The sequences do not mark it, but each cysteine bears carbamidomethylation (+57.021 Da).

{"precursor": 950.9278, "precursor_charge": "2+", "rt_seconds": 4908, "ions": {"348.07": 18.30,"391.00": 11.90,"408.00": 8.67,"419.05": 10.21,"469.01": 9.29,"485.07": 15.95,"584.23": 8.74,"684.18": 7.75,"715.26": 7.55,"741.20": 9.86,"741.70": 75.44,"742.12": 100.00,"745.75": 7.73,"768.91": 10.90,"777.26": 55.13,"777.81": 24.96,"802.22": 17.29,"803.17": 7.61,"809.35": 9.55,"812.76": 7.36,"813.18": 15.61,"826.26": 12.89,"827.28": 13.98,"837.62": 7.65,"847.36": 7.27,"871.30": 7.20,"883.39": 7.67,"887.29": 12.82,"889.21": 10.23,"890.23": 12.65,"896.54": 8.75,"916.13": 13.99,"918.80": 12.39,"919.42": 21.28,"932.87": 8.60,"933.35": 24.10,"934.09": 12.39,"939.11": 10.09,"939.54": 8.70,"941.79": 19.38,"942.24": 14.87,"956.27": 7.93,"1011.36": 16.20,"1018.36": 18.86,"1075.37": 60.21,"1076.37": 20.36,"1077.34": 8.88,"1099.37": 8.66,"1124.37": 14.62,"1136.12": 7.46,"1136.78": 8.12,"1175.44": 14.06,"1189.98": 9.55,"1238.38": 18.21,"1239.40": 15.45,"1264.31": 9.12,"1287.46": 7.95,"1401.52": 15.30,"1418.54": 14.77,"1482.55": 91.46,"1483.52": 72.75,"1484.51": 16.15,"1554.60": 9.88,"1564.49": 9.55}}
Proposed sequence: LYAAPFYGESSMVM(ox)YR
How sure: 80%
Competing matches: LYAAPFYGESSM(ox)VMYR (10%)
The site of the modification is ambiguous.
Precursor neutral mass: 1899.841 Da
Assignments for the leading candidate: 742.12 y12(2+) | 1482.55 y12 | 1483.52 y12 M+1 | 1075.37 y9 | 777.26 y13(2+) | 1076.37 y9 M+1 | 941.79 precursor-18(2+) | 1018.36 y8 | 348.07 b3 | 1238.38 y10 | 802.22 y6 | 485.07 y3 | 1239.40 y10 M+1 | 826.26 b7 | 889.21 y7 | 419.05 b4 | 584.23 y4 | 1099.37 b10 | 684.18 y11-18(2+) | 883.39 b8 | 803.17 y6 M+1 | 715.26 y5 | 812.76 y14(2+) | 871.30 y7-18

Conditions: The sample was taken from Rhizobium cf. leguminosarum. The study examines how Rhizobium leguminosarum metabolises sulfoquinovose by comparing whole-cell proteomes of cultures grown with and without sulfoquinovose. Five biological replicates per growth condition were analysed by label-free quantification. Sample conditions: material: whole cell lysate; treatment: sulfoquinovose. The peptides result from digestion with trypsin. Instrument: LTQ Orbitrap Elite; fragmentation: CID. Fragments were measured at unit resolution, so match them within 0.5 m/z.